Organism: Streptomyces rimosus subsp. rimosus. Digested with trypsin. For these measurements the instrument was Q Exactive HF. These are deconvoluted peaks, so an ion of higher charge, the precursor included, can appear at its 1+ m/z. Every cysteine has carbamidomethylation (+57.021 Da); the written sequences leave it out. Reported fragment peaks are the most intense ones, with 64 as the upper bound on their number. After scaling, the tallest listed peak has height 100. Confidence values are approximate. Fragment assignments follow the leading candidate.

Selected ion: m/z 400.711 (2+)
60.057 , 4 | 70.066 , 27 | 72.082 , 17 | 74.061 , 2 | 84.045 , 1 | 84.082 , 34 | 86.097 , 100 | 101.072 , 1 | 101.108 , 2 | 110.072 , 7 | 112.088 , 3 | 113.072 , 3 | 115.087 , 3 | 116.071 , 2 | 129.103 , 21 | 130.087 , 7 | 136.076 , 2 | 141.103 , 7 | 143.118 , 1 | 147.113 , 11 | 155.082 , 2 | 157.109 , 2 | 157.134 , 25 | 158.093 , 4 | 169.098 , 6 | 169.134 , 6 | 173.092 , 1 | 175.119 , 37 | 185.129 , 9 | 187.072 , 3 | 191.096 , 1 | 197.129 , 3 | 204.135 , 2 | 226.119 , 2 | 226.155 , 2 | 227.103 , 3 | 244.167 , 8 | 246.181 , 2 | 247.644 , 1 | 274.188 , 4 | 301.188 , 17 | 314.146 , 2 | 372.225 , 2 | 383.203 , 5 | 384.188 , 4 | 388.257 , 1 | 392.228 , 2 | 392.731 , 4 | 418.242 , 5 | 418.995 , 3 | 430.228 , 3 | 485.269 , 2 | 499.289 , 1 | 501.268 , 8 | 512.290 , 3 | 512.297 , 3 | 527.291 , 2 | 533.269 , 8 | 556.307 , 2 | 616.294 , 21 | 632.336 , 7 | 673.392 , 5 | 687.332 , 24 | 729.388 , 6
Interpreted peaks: imm P (70.066), imm E-H2O (84.045), imm K-NH3 (84.082), imm L/I (86.097), imm K (101.108), y1-H2O (129.103), y1-NH3 (130.087), y1 (147.113), internal GP (155.082), a2 (157.134), b2 (185.129), internal AD (187.072), y2-H2O (226.155), y2 (244.167), y3 (301.188), y4 (430.228), y5 (501.268), y6 (616.294), y7 (687.332)
Proposed peptide: LADAEGPK (confidence 0.99)
PTMs: none
Calculated monoisotopic mass: 799.4076 Da
Matched intensity: 63%
Taxon: Streptomyces rimosus
Observed mass: 799.407 Da